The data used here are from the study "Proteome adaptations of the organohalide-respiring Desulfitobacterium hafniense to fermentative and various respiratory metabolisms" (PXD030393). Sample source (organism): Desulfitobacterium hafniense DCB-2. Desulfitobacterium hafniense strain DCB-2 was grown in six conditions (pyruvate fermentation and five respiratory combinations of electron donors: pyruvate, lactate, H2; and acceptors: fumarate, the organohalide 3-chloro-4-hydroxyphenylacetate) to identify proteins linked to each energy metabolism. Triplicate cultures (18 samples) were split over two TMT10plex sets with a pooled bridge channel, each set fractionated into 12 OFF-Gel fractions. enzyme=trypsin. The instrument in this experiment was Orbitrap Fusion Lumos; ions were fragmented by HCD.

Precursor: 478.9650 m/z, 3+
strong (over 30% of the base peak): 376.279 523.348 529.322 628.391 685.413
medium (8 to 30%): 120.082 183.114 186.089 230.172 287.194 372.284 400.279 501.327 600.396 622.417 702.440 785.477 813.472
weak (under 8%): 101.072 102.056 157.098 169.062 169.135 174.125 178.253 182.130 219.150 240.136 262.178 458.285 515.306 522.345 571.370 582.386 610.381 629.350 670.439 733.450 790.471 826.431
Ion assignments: 376.28 [y1 +K[TMT6plex]]; 523.35 [y2 +F]; 262.18 [y2++]; 622.42 [y3 +V]; 287.19 [b1 +[TMT6plex]-G]; 400.28 [b2 +I]; 529.32 [b3 +E]; 628.39 [b4 +V]; 685.41 [b5 +G]; 813.47 [b6 +Q]; 733.45 [y4-NH3]; 790.47 [y5-NH3]; 610.38 [b4-H2O]; 372.28 [a2]; 501.33 [a3]; 600.40 [a4]; 785.48 [a6]; 157.10 [internal-VG]; 186.09 [internal-GQ]; 101.07 [imm Q]; 102.06 [imm E]; 120.08 [imm F]; 230.17 [intact tag]
Peptide matches:
* [TMT6plex]-GIEVGQVFK[TMT6plex]	very high, 99%
Molecular formula: C61[13C]8H113N13[15N]2O17; Calculated mass: 1433.8648 Da; Error: +5.8 ppm; Cleavages seen: 8 of 8; Protein match: Proline--tRNA ligase (proS, B8FR28); Position in protein: 407-415; Protein's organism: Desulfitobacterium hafniense